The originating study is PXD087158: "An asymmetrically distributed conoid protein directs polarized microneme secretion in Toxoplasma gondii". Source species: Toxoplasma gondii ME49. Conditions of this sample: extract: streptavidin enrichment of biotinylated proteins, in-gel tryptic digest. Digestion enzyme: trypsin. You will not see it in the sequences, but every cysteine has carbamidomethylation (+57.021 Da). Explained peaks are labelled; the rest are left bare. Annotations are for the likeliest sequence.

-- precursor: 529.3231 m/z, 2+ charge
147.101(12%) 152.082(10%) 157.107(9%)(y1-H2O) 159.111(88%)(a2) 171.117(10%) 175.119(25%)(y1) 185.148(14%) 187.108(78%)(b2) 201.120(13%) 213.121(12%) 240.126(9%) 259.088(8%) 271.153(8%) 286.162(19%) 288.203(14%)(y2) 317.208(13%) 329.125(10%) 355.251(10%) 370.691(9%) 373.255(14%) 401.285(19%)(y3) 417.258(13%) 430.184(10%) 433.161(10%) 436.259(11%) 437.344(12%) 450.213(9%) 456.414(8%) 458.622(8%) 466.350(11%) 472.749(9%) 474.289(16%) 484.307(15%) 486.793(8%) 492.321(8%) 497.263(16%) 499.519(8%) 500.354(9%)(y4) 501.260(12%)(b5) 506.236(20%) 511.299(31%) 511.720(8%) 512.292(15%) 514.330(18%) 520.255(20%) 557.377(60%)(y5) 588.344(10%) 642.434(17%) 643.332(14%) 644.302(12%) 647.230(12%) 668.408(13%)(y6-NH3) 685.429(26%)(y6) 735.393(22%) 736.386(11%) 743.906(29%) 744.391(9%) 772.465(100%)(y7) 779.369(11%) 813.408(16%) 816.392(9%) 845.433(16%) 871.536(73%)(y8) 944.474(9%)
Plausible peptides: {"SVVSQGVILR": "99%"}
Modified residues: none
Formula: C46H84N14O14
Calculated mass: 1056.6291 Da
Precursor error: +2.4 ppm
Bonds covered: 8 of 9